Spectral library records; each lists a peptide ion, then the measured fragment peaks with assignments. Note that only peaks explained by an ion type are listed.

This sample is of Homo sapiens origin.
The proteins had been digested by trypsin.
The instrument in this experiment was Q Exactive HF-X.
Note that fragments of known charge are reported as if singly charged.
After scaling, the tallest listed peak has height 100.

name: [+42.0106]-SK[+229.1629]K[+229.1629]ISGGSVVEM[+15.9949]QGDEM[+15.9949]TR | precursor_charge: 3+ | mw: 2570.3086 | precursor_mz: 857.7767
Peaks
1344.8257: 100 <b9>
1245.7566: 93 <b8>
1572.9371: 92 <b11>
1443.8940: 84 <b10>
1316.8293: 76 <a9>
488.2462: 53 <y4-64>
230.1702: 51 <intact tag>
1956.0822: 47 <b15-64>
1415.8986: 38 <a10>
1217.7617: 37 <a8>
175.1190: 35 <y1>
929.6545: 31 <a4>
957.6500: 31 <b4>
259.1405: 27 <y2-17>
1044.6812: 26 <b5>
1655.9728: 25 <b12-64>
1544.9407: 21 <a11>
1158.7250: 21 <b7>
844.5659: 20 <b3>
552.2445: 18 <y4>
2085.1182: 17 <b16-64>
359.2034: 15 <y3-64>
1784.0312: 13 <b13-64>
788.3537: 13 <y7-64>
1101.7026: 11 <b6>
276.1670: 11 <y2>
1227.7471: 10 <b8-18>
816.5694: 9 <a3>
660.2950: 9 <y6-64>
935.3880: 9 <y8-64>
112.0868: 8 <imm. R-17>
1064.4294: 8 <y9-64>
487.3077: 7 <b2>
158.0923: 7 <y1-17>
1163.4993: 7 <y10-64>
724.2944: 7 <y6>
Match confidence: 99%